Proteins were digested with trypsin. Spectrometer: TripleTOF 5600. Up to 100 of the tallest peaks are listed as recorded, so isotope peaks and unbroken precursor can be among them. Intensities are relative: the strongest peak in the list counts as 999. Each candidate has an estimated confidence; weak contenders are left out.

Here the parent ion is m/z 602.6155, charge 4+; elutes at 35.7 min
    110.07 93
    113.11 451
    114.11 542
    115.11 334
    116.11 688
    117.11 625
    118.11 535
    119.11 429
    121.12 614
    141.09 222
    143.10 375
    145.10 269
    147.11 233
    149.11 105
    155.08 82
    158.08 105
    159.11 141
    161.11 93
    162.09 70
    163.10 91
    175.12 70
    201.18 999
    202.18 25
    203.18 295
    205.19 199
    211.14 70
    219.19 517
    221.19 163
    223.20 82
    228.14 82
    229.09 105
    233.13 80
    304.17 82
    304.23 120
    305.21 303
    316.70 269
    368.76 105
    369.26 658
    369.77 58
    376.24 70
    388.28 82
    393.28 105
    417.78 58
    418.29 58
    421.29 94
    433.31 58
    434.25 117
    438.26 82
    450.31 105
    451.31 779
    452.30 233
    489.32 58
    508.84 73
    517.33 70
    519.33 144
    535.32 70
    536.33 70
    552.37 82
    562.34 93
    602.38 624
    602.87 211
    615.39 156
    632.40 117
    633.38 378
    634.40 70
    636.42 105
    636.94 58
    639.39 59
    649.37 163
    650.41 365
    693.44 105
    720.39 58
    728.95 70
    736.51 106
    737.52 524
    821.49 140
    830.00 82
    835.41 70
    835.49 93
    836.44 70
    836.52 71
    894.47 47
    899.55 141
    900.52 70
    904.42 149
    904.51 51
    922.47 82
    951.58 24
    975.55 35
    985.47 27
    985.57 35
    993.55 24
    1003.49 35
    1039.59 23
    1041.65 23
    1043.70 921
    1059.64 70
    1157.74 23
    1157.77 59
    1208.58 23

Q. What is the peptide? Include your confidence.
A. (itraq8)-K(itraq8)PPLLNNADSVQAK(itraq8)
Reliability: almost certain
Other possibilities: n/a

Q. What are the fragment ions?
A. reporter ion 113.11; reporter ion 114.11; reporter ion 115.11; reporter ion 116.11; reporter ion 117.11; reporter ion 118.11; reporter ion 119.11; reporter ion 121.12; whole tag 305.21; b1++ 369.26; b1++ iso1 369.77; b2++ 417.78; y1-H2O+ 433.31; y1+ 451.31; int. PPLLN 535.32; y3-H2O+ 632.40; y3-NH3+ 633.38; b6++ 636.42; int. PPLLNN 649.37; y3+ 650.41; b7++ 693.44; b8++ 728.95; b1+ 737.52; b10-NH3++ 821.49; b10++ 830.00; y5+ 836.52; b5+ 1157.77

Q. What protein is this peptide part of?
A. Poly [ADP-ribose] polymerase 1 (PARP1, P09874), residues 748 to 761.

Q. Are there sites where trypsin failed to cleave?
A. No.

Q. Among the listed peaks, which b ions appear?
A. b1, b2, b5, b6, b7, b8 and b10.

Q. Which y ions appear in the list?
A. y1, y3 and y5.